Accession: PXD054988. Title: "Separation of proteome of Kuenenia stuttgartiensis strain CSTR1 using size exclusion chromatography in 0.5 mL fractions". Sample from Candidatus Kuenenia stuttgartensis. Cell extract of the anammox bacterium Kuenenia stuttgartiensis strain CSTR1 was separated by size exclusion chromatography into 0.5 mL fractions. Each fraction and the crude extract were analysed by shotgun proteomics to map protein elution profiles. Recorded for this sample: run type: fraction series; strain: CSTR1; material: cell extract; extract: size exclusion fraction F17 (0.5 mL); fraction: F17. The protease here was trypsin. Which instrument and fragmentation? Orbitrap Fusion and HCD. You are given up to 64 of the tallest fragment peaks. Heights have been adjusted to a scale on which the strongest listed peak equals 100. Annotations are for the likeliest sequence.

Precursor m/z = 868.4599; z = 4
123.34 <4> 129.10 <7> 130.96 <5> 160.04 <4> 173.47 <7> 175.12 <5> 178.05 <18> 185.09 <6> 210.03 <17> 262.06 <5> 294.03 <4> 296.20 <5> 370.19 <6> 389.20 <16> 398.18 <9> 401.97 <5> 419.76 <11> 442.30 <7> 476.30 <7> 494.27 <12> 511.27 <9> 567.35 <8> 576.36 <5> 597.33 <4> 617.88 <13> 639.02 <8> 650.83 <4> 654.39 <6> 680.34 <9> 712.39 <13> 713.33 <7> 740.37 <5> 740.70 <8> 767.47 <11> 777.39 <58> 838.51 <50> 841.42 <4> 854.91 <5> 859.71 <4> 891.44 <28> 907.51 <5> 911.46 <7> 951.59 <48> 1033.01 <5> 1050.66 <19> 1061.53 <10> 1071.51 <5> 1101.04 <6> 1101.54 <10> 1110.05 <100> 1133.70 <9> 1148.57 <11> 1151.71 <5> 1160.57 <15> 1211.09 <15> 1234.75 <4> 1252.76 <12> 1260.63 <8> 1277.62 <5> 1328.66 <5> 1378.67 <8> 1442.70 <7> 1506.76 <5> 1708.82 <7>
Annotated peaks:
  175.12 y(1) +R
  494.27 y(4) +GYV
  680.34 y(6) +GE
  777.39 y(7) +P
  389.20 y(7)^2
  891.44 y(8) +N
  1148.57 y(11) +SGI
  1277.62 y(12) +E
  1378.67 y(13) +T
  1506.76 y(14) +K
  1708.82 y(16) +SD
  854.91 y(16)^2
  911.46 y(17)^2 +I
  1033.01 y(19)^2 +GW
  1110.05 y(21)^2 +PG
  740.37 y(21)^3
  1160.57 y(22)^2 +T
  1211.09 y(23)^2 +T
  1260.63 y(24)^2 +V
  442.30 b(4)
  654.39 b(6) +PD
  767.47 b(7) +I
  838.51 b(8) +A
  419.76 b(8)^2
  951.59 b(9) +I
  476.30 b(9)^2
  1050.66 b(10) +V
  1151.71 b(11) +T
  576.36 b(11)^2
  1252.76 b(12) +T
  1101.04 y(21)-H2O^2
  1101.54 y(21)-NH3^2
  1133.70 b(11)-H2O
  567.35 b(11)-H2O^2
  1234.75 b(12)-H2O
  617.88 b(12)-H2O^2
  185.09 int(SP)
  398.18 int(PGGW)
  511.27 int(PGGWI)
  740.70 y(21)^3 iso1
Proposed sequence: KLLSPDIAIVTTPGGWISDKTESGINPGEGYVR - 0.99
Mods: none
Calculated monoisotopic mass: 3469.8093 Da
Intensity explained: 78%
Species: Kuenenia stuttgartiensis
Precursor neutral mass: 3469.810 Da